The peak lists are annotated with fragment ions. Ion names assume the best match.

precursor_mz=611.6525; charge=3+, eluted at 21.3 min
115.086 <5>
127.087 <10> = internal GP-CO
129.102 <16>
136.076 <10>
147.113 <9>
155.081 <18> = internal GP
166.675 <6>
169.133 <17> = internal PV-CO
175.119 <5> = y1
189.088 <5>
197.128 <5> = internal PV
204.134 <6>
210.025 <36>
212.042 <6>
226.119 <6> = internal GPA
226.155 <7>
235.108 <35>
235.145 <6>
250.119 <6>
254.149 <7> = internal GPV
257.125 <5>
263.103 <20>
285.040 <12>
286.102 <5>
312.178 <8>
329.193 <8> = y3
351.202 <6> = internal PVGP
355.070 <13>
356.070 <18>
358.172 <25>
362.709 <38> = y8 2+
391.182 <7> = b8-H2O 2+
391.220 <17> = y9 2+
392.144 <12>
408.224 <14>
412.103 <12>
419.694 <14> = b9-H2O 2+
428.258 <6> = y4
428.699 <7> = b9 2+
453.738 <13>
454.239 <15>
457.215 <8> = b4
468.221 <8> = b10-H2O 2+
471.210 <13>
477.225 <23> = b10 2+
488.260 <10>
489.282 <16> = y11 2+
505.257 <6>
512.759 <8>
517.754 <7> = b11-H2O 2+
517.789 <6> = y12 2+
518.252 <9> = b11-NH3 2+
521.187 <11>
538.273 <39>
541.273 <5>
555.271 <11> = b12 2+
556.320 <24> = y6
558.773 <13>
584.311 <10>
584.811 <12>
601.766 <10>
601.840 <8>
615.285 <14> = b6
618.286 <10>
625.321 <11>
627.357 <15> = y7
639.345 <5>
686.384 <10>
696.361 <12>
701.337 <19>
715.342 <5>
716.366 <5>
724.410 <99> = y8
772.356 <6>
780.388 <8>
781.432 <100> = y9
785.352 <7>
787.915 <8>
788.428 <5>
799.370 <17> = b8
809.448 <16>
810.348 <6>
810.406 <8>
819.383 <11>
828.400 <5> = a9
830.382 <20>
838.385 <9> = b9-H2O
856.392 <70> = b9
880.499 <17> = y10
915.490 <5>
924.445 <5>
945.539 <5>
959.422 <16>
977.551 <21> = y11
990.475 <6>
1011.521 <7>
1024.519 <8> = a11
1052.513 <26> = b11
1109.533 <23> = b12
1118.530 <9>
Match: NRGETGPSGPVGPAGAVGPR (prob. 0.99)
PTMs: none
Formula: C76H125N27O26
Precursor error: +3.7 ppm
Source protein: Collagen alpha-2(I) chain (COL1A2, P08123)
Location: 977-996

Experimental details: The sample originates from Homo sapiens. Conditions of this sample: clinical group: histologically normal; time: adult; material: lung; extract: basic reversed-phase peptide fractionation; method: basic reversed-phase fractionation, LTQ Orbitrap Velos; fraction: 16. The spectra were recorded with HCD fragmentation.